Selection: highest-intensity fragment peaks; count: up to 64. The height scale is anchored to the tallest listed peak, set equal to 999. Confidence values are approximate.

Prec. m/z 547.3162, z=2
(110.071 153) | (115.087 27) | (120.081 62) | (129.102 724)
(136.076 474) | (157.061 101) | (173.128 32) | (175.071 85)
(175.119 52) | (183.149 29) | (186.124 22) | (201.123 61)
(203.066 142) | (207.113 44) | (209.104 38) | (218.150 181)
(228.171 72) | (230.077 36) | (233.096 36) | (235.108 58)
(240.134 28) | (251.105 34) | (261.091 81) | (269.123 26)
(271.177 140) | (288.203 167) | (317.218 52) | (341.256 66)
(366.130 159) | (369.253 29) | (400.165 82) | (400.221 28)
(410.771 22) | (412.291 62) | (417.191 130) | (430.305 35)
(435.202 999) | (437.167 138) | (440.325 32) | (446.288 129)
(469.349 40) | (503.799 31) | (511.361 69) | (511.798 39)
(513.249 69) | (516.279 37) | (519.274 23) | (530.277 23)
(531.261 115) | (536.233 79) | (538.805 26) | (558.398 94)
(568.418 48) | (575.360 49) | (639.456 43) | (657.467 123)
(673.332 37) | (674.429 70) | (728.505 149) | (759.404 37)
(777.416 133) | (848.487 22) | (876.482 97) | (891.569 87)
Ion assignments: [(136.08, "imm(Y)"), (175.07, "a2"), (201.12, "y2-NH3"), (203.07, "b2"), (218.15, "y2"), (317.22, "y3"), (341.26, "VKI internal"), (366.13, "b3"), (412.29, "y4-H2O"), (430.31, "y4"), (437.17, "b4"), (440.33, "VKIV internal"), (446.29, "y8²⁺"), (469.35, "KIVK internal"), (503.80, "y9²⁺"), (536.23, "b5"), (538.81, "p-NH3²⁺"), (558.40, "y5"), (657.47, "y6"), (728.51, "y7"), (759.40, "b7-H2O"), (777.42, "b7"), (848.49, "a8"), (876.48, "b8"), (891.57, "y8")]
Candidates:
* SDYAVKIVKA - near certain
PTMs: none; Formula: C50H84N12O15; Mass error: -0.1 ppm; Share of listed intensity explained: 40%; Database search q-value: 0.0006; Precursor neutral mass: 1092.618 Da

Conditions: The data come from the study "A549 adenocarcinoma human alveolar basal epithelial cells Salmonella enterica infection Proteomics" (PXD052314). The study's record names Escherichia coli and Homo sapiens. The study asks whether proteasome-derived peptides act as antimicrobial defense peptides and how proteasome composition changes during bacterial infection. A549 lung epithelial cells were infected with Salmonella enterica for 1 or 4 hours in triplicate and analysed by whole-cell shotgun proteomics, peptidomics of proteasome-derived peptides (MAPP) and proteasome pull-down proteomics. Sample details: strain: A549; material: cells. These peptides were analyzed without prior protease digestion. The peptide ions were fragmented by HCD; the mass spectrometer was Orbitrap Exploris 480.